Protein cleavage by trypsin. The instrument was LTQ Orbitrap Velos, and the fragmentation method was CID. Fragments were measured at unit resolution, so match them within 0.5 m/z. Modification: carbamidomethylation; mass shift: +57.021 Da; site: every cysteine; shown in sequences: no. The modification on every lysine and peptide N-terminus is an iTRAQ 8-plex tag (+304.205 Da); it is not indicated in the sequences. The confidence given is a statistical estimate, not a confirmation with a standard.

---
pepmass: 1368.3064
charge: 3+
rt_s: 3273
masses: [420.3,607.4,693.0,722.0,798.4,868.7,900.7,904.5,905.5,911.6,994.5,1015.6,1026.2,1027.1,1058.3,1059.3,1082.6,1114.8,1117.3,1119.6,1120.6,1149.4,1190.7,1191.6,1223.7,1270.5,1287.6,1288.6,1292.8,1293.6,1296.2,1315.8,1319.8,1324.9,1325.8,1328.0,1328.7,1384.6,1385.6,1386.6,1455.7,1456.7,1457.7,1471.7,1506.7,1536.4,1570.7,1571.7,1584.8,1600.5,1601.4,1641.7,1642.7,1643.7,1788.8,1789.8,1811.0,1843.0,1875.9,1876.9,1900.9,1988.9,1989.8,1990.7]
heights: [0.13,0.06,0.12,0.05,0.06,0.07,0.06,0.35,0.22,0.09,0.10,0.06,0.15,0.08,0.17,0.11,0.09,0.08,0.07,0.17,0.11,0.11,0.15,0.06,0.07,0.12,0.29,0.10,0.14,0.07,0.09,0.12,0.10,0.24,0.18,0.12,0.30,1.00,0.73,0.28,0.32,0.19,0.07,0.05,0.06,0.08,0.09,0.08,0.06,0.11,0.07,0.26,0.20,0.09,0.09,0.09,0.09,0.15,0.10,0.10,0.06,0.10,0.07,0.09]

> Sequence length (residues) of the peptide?
36 residues in total.

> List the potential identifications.
DAGSYLM(ox)M(ox)EHVTGALSDLSFGEAPPASQPSLSSEER (almost certain, 98%)

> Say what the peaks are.
420.3 is b1; 693.0 is y13^2; 798.4 is b5; 900.7 is b14^2; 904.5 is y8; 905.5 is y8 isotope; 911.6 is b6; 1015.6 is y9-NH3; 1058.3 is b7 or b17^2; 1114.8 is b18^2; 1119.6 is y10; 1120.6 is y10 isotope; 1190.7 is y11; 1191.6 is y11 isotope; 1270.5 is y12-NH3; 1287.6 is y12; 1288.6 is y12 isotope; 1315.8 is b22-H2O^2; 1324.9 is b22^2; 1384.6 is y13; 1385.6 is y13 isotope; 1455.7 is y14; 1456.7 is y14 isotope; 1471.7 is b10; 1536.4 is b27^2; 1570.7 is b11; 1571.7 is b11 isotope; 1584.8 is y15; 1600.5 is b28^2; 1641.7 is y16; 1642.7 is y16 isotope; 1788.8 is y17; 1789.8 is y17 isotope; 1875.9 is y18; 1876.9 is y18 isotope; 1900.9 is b34^2; 1988.9 is y19; 1989.8 is y19 isotope

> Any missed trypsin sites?
No missed sites.

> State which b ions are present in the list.
b1, b5, b6, b10, b11, b14, b18, b22, b27, b28 and b34.

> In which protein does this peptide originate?
Glycogenin-1 (Gyg1, O08730, Rattus norvegicus), residues 269 to 304.